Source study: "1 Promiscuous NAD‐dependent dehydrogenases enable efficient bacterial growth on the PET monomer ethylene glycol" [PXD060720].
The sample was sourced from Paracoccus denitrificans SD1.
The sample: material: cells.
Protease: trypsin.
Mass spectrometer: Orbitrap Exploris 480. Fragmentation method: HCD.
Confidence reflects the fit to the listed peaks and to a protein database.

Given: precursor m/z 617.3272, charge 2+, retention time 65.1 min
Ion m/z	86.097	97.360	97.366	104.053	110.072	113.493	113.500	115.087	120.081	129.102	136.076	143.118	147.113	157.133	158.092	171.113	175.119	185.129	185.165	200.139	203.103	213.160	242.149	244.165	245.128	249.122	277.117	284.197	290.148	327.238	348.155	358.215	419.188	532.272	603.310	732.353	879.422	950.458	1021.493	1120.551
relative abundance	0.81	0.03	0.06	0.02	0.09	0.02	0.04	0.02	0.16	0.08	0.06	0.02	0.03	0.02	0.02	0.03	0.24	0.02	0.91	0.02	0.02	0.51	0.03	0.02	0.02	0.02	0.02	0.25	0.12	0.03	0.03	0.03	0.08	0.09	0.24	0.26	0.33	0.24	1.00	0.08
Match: IVAAFEALEDR (0.99)
Mods: none | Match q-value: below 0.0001 | Neutral mass: 1232.640 Da | Order not shown by the fragments: I1-V2
Ion assignments:
175.12 y(1)
290.15 y(2)
419.19 y(3)
532.27 y(4)
603.31 y(5)
732.35 y(6)
879.42 y(7)
950.46 y(8)
1021.49 y(9)
213.16 b(2)
284.20 b(3)
158.09 y(1)-NH3
185.17 a(2)
143.12 int. VA-CO
157.13 int. AL-CO
171.11 int. VA
185.13 int. AL
242.15 int. VAA
249.12 int. FE-CO
277.12 int. FE
348.16 int. AFE
86.10 immonium L/I
120.08 immonium F